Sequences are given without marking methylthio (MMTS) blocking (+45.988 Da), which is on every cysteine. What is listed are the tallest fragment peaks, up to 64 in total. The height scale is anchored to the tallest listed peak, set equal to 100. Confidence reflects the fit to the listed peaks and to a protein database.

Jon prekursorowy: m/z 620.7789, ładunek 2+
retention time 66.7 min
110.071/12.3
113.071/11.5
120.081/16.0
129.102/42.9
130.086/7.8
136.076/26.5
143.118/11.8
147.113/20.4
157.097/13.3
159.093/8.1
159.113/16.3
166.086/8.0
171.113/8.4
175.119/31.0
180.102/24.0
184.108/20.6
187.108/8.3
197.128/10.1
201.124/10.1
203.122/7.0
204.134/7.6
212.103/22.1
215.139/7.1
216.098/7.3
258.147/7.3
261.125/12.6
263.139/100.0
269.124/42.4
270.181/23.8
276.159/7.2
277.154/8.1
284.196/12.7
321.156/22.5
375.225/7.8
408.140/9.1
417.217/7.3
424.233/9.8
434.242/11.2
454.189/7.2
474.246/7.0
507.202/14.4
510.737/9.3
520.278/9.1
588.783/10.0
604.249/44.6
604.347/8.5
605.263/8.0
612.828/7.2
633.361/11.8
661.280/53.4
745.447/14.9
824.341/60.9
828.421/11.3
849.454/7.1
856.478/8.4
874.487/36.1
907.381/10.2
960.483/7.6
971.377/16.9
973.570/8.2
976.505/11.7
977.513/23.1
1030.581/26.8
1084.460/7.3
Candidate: GVLM(ox)YGPPGCGK
Confidence in the match: 99%
Formula: C53H85N13O15S3; Precursor mass error: -1.4 ppm; Cleavages seen: 7 of 11; Protein match: 26S proteasome regulatory subunit 6B (Psmc4, Q63570); Residues the ladder does not order: G1-V2, G6-P7, P8-C10
Assigned peaks: 129.102 [a2], 130.086 [y1-NH3], 136.076 [Imm-Y], 147.113 [y1], 157.097 [b2], 187.108 [y2-NH3], 204.134 [y2], 270.181 [b3], 417.217 [b4], 507.202 [y5], 588.783 [p-CH4SO^2], 661.280 [y7], 824.341 [y8], 907.381 [y9-CH4SO], 971.377 [y9], 1084.460 [y10]

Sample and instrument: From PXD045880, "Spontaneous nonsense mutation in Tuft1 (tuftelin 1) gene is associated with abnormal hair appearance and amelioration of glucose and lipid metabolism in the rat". The origin of the sample is Rattus norvegicus. Conditions of this sample: strain: BXH6 recombinant inbred; material: liver; genotype: Tuft1 nonsense mutant. Digestion was done with trypsin. Data were collected with HCD fragmentation on Orbitrap Exploris 480.